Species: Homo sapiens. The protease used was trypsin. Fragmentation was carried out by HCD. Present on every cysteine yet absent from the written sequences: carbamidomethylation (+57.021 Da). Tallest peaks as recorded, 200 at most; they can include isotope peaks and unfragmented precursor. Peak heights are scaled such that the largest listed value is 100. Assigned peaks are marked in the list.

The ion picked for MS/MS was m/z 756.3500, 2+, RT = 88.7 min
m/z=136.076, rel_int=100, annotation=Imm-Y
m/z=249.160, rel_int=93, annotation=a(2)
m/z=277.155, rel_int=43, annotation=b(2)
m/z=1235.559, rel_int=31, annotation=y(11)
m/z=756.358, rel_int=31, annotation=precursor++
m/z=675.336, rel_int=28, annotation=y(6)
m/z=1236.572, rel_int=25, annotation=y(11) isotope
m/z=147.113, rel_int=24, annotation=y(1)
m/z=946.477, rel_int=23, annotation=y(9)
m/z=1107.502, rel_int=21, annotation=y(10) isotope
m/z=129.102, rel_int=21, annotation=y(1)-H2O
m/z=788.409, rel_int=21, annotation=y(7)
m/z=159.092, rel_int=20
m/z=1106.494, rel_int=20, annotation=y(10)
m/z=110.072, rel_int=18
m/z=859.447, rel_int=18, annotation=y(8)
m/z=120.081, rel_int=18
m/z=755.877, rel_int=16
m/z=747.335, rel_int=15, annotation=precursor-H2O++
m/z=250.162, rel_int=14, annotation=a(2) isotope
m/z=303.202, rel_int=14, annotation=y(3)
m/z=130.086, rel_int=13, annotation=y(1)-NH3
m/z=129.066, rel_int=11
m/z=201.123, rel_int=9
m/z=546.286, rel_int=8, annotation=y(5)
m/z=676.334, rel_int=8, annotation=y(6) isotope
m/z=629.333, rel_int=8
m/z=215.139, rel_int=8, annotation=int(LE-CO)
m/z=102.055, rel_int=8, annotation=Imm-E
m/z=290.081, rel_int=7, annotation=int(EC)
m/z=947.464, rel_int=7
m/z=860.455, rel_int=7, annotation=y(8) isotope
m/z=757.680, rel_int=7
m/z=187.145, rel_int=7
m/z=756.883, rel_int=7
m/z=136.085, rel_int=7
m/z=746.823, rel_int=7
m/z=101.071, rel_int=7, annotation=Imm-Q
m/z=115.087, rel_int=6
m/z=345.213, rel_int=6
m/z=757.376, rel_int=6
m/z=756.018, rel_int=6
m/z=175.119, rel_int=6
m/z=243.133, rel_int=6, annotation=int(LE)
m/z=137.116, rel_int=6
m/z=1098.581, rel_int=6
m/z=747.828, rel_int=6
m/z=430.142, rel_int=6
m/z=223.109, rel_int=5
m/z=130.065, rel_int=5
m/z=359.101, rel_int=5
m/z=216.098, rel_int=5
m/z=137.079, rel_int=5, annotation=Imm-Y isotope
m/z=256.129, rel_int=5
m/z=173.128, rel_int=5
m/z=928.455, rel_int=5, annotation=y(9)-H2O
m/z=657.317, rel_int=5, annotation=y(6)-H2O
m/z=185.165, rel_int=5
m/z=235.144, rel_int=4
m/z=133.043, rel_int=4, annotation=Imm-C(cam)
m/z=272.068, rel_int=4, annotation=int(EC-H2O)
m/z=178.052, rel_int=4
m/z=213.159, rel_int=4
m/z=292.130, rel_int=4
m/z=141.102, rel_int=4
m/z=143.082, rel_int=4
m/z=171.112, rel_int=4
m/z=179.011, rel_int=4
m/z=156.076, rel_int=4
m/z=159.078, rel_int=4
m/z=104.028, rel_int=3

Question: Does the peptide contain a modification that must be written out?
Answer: Yes, deamidation on Q8.

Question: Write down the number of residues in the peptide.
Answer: Residue count: 13.

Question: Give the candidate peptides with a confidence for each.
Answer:
1. YLECSALQ(+0.98)QDGVK | 0.90

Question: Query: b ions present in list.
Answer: b2.

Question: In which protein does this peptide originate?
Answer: Rho-related GTP-binding protein RhoG (RHOG, P84095), residues 154 to 166.

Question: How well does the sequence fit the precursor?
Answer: Expected m/z 756.3560; deviation -7.9 ppm.

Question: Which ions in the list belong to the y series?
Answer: y1, y3, y5, y6, y7, y8, y9, y10 and y11.